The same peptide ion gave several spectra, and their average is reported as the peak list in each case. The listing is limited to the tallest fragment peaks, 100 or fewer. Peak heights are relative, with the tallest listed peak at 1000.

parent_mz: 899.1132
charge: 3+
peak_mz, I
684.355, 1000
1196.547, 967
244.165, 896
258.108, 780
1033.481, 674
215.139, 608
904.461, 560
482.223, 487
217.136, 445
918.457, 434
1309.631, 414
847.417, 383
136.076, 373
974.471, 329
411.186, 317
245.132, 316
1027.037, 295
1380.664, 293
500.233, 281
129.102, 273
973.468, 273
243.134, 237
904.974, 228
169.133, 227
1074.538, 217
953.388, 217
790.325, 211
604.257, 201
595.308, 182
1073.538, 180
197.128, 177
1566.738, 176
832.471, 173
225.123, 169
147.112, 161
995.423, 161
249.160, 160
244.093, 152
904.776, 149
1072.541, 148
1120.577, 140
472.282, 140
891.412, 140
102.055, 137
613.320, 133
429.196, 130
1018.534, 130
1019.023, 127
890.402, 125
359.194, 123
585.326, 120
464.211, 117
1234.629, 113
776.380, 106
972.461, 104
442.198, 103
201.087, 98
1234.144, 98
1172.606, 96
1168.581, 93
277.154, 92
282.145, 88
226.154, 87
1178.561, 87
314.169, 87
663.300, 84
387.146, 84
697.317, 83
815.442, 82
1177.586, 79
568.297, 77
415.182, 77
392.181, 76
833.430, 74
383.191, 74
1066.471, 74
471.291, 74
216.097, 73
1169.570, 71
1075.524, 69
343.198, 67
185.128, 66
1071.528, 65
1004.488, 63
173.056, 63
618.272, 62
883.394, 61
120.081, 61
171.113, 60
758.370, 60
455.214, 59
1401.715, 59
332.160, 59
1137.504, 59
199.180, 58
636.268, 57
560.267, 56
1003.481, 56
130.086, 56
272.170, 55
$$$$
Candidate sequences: {"LKWTDSREIGEALYDAYPDIDPK": "medium", "LKWTDSREIGEALYDAYPDLDPK": "very low"}
Ions assigned (first sequence):
147.112: y1
244.165: y2
359.194: y3
472.282: y4
684.355: y6
847.417: y7
918.457: y8
1033.481: y9
1196.547: y10
1309.631: y11
1380.664: y12
1566.738: y14
129.102: y1-H2O
130.086: y1-NH3
226.154: y2-H2O
974.471: y17-NH3 2+
258.108: GEA internal
314.169: EAL internal
332.160: AYP internal
392.181: LYD internal
429.196: EIGE internal
102.055: Imm-E
136.076: Imm-Y

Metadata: Organism(s): Escherichia coli. Tandem mass spectra were obtained by HCD.